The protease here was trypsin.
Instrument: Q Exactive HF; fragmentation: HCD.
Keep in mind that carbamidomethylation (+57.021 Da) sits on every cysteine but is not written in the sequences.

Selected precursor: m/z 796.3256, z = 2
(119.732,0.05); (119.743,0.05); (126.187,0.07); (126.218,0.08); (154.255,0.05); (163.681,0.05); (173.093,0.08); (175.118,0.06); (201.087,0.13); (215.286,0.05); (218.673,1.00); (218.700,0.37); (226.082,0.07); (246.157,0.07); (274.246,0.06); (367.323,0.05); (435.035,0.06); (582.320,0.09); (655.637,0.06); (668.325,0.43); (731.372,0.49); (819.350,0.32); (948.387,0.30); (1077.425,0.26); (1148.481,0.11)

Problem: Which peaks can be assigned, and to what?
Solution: 175.12: y1, 246.16: y2, 819.35: y7, 948.39: y8, 1077.43: y9, 1148.48: y10, 201.09: b2, 173.09: a2

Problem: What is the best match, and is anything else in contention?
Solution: AEENAEEGEEEEAR - 0.99

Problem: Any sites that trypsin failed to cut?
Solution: No missed cleavages.

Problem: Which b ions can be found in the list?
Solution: b2.

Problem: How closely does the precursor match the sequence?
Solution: Theoretical m/z 796.3214; mass error +5.3 ppm.